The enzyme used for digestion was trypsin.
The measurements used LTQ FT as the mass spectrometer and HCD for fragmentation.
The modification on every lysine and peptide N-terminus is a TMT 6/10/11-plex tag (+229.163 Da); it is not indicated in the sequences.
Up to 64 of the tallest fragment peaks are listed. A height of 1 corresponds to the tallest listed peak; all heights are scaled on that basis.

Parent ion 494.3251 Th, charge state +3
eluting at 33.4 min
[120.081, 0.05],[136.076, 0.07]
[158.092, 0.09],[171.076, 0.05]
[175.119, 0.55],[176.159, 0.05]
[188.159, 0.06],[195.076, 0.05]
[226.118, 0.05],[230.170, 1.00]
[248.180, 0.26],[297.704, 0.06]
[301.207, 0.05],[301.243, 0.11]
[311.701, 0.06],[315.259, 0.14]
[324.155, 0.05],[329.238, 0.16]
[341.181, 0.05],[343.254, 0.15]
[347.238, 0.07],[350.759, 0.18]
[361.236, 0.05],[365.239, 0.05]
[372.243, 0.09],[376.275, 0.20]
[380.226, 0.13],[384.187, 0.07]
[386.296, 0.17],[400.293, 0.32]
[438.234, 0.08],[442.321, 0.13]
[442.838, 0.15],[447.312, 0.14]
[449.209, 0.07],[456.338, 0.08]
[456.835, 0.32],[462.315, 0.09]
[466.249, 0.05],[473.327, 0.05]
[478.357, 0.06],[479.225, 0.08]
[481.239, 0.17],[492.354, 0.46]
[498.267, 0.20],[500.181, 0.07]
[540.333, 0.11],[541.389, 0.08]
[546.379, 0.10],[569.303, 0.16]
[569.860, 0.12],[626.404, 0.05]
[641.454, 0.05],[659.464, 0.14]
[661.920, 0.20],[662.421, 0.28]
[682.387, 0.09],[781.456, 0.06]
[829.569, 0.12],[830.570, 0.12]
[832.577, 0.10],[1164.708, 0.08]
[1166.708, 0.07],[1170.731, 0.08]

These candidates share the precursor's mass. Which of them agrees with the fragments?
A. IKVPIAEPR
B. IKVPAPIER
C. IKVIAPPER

(C)

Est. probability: 99%
Peaks accounted for:
  175.119 y1
  498.267 y4
  569.303 y5
  682.387 y6
  781.456 y7
  569.860 y8++
  343.254 b1
  350.759 b2++
  400.293 b3++
  456.835 b4++
  492.354 b5++
  158.092 y1-NH3
  384.187 y3-NH3
  481.239 y4-NH3
  315.259 a1
  324.155 internal PPE
  641.454 internal KVIA
  230.170 intact tag